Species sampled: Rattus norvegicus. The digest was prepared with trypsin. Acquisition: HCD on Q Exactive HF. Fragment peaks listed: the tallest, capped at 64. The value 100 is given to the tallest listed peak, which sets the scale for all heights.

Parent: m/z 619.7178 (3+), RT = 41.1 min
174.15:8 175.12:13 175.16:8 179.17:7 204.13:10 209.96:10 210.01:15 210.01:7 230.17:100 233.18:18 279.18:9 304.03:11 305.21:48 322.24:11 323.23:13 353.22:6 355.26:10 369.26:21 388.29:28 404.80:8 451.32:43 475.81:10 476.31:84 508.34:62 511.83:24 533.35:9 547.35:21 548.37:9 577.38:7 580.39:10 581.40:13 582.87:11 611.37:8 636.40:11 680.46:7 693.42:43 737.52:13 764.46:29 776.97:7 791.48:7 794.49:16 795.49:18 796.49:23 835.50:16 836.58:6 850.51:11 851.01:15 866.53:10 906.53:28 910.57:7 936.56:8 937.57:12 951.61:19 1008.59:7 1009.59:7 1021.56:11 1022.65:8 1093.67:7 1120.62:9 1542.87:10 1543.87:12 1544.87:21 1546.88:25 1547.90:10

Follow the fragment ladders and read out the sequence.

Precursor at m/z 619.7178 and 3+, hence neutral mass 1856.132 Da.

Series: y; read from: C-terminus; start: water plus a proton (19.018):
y1 451.32: +432.30 = K(+304.21)
y2 508.34: +57.02 = G
y3 636.40: +128.06 = Q
y4 693.42: +57.02 = G
y5 764.46: +71.04 = A
y6 835.50: +71.04 = A
y7 906.53: +71.03 = A
y8 1021.56: +115.03 = D
Final y -> MH+: 835.58 = a gap that fits K(+304.21) + V, after taking off the terminal +304.21 (order open)

b series (read from the N-terminus; start 1.007, a proton):
b1 737.52: +736.51 = K(+304.21) with the terminal +304.21
b2 836.58: +99.06 = V
b3 951.61: +115.03 = D
b4 1022.65: +71.04 = A

Spectrum assigned to [TMTpro]-K[TMTpro]VDAAAGQGK[TMTpro] (calc. 1856.130 Da).

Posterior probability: 99%
Identified fragments: 305.21 whole tag | 369.26 b1++ | 451.32 y1 | 476.31 b3++ | 508.34 y2 | 511.83 b4++ | 547.35 b5++ | 582.87 b6++ | 611.37 b7++ | 636.40 y3 | 693.42 y4 | 737.52 b1 | 764.46 y5 | 835.50 y6 | 836.58 b2 | 906.53 y7 | 951.61 b3 | 1021.56 y8 | 1022.65 b4